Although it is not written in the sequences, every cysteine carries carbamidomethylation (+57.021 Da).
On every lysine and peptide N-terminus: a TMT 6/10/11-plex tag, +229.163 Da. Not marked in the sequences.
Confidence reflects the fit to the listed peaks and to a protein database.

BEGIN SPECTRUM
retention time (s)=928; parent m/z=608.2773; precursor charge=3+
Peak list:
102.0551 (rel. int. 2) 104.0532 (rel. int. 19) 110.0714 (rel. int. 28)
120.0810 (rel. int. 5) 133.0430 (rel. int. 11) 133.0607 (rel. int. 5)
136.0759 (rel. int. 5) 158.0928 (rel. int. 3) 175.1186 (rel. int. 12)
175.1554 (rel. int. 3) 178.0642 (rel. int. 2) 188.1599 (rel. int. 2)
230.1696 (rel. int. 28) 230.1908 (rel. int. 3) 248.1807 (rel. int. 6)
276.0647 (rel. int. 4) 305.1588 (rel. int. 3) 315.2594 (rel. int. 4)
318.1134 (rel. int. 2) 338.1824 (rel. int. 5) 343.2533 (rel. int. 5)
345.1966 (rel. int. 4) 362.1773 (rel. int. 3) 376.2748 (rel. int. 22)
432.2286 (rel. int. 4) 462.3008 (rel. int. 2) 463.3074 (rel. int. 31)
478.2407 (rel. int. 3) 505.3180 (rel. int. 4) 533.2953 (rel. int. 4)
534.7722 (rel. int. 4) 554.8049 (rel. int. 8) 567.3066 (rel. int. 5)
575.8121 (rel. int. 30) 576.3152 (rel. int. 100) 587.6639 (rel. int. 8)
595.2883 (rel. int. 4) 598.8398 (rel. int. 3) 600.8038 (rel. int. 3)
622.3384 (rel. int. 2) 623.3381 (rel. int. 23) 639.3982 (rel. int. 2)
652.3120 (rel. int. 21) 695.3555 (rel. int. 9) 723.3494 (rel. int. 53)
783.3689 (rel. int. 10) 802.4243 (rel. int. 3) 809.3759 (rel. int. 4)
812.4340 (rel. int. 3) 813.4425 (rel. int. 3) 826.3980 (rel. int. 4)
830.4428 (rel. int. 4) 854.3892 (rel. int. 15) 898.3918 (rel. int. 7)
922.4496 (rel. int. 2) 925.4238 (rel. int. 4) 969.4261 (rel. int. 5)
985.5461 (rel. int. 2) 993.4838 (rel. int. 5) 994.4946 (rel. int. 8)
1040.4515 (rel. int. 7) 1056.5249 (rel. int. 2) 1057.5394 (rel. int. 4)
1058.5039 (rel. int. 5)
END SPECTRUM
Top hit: DSYGAMADCCSK
Reliability: almost certain, 99%
Mods: only the fixed ones; Molecular formula: C68[13C]8H121N17[15N]2O26S3; Calculated monoisotopic mass: 1821.8101 Da; Precursor error: -0.0 ppm; Cleavages seen: 11 of 11; Protein: Albumin (ALB, P19121); Taxon: Gallus gallus; Stretches of unproven order: none
Fragment assignments:
104.0532: imm M
133.0430: imm C(cam)
136.0759: imm Y
230.1696: intact tag
318.1134: MAD internal
345.1966: b1
376.2748: y1
432.2286: b2
463.3074: y2
595.2883: b3
623.3381: y3
652.3120: b4
695.3555: a5
723.3494: b5
783.3689: y4
826.3980: a6
854.3892: b6
898.3918: y5
925.4238: b7
969.4261: y6
1040.4515: b8

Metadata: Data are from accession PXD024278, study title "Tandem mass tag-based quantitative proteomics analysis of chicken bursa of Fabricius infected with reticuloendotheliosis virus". In terms of species, the sample is from Gallus gallus. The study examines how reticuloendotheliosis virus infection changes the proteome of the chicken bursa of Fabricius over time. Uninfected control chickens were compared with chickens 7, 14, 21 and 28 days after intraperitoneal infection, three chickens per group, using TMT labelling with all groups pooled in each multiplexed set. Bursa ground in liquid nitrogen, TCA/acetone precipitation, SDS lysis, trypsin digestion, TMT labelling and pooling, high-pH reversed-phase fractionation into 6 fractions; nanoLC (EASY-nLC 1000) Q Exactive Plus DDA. Proteolysis: trypsin. Instrument: Q Exactive Plus, HCD.